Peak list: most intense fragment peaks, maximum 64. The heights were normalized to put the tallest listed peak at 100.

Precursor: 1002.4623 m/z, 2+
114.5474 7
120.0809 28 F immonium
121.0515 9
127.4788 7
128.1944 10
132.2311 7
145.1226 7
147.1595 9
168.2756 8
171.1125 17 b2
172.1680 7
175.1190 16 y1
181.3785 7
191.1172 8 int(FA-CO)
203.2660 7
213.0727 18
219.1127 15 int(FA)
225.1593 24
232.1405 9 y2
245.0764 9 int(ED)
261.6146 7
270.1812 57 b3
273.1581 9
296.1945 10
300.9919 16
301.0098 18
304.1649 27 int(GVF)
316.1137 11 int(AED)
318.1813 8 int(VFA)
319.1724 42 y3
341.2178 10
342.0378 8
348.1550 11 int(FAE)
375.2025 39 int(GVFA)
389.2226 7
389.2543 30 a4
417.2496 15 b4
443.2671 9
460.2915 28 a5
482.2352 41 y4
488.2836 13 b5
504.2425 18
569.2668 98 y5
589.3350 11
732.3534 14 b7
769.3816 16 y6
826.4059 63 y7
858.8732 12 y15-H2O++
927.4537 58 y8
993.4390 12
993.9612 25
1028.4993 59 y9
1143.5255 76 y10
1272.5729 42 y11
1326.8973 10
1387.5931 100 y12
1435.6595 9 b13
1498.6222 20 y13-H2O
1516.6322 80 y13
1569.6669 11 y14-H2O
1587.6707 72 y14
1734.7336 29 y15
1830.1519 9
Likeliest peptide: IGVFAEDEDTTGK[Lactyl]SYSGR
Match probability: 90%
Chemical formula: C85H130N22O34 | Calculated mass: 2002.9120 Da | Mass error: -1.0 ppm | Protein: Calcium-transporting ATPase (LOC113212421, A0A6J1T0Z0) | Residues: 639-656 | Precursor neutral mass: 2002.910 Da | Order not fixed by the main ion series: I1-G2

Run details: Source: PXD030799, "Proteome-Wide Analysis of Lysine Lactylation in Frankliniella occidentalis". The biological material was derived from Frankliniella sp. BIOUG14947-G11. Survey of lysine lactylation across the proteome of the western flower thrips, a vector of plant viruses. Whole thrips proteins were digested and lactylated peptides were enriched with an anti-lactyllysine antibody; there are no experimental groups. Conditions of this sample: material: whole insect; extract: anti-lactyllysine immunoaffinity enrichment. Proteins were subjected to digestion with trypsin. Spectra were acquired by HCD fragmentation; the instrument was Q Exactive HF.